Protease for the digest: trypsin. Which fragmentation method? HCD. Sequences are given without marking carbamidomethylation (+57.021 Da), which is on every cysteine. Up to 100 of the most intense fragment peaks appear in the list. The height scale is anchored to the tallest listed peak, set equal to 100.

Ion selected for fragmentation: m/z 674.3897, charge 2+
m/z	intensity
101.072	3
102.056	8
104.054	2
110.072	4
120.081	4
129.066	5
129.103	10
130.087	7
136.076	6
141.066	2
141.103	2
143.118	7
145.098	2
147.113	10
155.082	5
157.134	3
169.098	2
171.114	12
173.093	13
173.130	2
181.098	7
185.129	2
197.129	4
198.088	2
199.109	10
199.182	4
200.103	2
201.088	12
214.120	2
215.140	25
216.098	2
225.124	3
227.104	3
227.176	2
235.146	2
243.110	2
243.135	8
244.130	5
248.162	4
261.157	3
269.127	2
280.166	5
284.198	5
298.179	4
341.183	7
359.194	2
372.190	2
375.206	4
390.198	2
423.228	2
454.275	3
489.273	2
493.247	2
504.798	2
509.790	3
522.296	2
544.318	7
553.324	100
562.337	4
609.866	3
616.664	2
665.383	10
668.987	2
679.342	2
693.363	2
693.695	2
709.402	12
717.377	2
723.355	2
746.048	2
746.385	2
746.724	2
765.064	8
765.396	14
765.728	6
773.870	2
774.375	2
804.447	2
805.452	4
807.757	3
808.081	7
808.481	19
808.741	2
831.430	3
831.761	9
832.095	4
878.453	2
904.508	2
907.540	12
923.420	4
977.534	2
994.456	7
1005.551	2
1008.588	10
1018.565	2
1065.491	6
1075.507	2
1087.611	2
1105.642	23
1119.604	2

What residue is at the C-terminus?
It is lysine (K).

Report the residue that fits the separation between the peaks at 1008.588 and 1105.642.
The residue matching the gap of 97.054 is proline (P), residue mass 97.053.

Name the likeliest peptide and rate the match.
ELPTVVFRASTK 0.99

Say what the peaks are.
553.324 is y10^2, 215.140 is a2, 1105.642 is y10, 171.114 is int PT-CO, 907.540 is y8, 709.402 is y6, 1008.588 is y9, 665.383 is precursor-H2O^2, 147.113 is y1, 129.103 is y1-H2O, 199.109 is int PT, 243.135 is b2, 102.056 is a1, 181.098 is int PT-H2O, 544.318 is y5-H2O, 130.087 is y1-NH3, 280.166 is int PTV-H2O, 120.081 is immonium F, 298.179 is int PTV, 562.337 is y5, 248.162 is y2, 609.866 is y11^2, 225.124 is b2-H2O, 454.275 is y8^2, 504.798 is y9^2, 423.228 is b4-H2O, 522.296 is b5-H2O

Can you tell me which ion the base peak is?
Peak at m/z 553.324, assigned y10^2: the last 10 residues (PTVVFRASTK), charge 2+.

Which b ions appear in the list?
b2.